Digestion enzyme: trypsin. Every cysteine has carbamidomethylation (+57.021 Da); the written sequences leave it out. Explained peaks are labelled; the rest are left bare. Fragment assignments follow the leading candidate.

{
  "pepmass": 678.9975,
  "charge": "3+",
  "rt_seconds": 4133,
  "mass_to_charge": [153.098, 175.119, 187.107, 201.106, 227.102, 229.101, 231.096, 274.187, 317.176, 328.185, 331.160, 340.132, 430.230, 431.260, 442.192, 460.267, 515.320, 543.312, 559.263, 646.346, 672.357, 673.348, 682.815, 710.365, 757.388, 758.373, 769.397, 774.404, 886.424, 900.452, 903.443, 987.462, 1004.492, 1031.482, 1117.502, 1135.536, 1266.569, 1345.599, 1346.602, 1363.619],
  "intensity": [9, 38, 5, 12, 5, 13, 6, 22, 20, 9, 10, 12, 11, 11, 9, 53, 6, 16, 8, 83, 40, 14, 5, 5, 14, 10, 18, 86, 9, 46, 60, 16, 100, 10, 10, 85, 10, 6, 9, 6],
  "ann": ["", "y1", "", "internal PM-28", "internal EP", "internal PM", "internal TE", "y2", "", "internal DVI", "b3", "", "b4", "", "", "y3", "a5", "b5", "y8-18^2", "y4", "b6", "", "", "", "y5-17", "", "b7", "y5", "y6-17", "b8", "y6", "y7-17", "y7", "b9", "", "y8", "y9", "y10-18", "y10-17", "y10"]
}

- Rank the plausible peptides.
  SKDVIEPMMTEQWWVR
Match probability: 99%